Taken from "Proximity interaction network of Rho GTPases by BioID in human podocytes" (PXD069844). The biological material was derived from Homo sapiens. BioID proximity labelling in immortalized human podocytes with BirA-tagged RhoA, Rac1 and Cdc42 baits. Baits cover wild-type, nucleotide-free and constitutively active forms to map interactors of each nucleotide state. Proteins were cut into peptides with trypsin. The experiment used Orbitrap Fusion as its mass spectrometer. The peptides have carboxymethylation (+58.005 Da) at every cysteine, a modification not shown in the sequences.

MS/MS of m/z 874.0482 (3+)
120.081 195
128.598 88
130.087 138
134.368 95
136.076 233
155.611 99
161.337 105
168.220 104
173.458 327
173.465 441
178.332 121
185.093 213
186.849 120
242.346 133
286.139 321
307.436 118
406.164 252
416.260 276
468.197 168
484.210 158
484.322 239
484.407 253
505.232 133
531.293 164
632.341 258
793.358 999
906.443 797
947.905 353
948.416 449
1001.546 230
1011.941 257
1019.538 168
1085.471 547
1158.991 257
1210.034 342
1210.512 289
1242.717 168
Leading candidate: TTTFFQFCNADSGTLLCTDVAAR + a sodium ion in place of a proton (+21.982 Da) (site open)
How sure: 40%
Could also be: another sequence or form [60%]
Neutral mass: 2619.123 Da
Identified fragments: 120.081 (imm(F)); 185.093 (b2-H2O); 286.139 (b3-H2O); 416.260 (y4); 531.293 (y5); 632.341 (y6); 793.358 (y7); 906.443 (y8); 947.905 (y17++); 1011.941 (y18++); 1019.538 (y9); 1085.471 (y19++)